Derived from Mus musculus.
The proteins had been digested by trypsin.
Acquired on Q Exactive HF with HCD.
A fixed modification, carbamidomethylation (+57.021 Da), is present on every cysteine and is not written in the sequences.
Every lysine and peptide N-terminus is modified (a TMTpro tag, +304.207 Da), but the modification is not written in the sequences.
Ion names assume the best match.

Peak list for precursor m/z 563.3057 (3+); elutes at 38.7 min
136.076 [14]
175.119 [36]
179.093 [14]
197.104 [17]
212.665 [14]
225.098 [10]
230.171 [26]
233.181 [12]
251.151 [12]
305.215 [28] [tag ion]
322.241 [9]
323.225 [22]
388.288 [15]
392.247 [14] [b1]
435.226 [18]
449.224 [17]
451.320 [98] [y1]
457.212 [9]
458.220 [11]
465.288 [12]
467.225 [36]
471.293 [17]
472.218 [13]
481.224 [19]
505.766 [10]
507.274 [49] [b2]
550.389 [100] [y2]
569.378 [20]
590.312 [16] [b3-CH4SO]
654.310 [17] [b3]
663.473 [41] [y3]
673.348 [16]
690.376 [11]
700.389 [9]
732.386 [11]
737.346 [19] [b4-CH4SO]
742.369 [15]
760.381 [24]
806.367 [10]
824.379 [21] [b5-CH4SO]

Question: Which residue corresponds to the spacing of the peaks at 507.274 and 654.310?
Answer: Observed difference: 147.036. Matching residue: methionine (M) with oxidation. Residue mass: 147.035.

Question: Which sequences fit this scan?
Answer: SDM[+15.9949]M[+15.9949]SHLVK
Match probability: 99%

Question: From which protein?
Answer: DNA replication licensing factor MCM5 (Mcm5, P49718), residues 142 to 150.

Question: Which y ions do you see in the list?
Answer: y1, y2 and y3.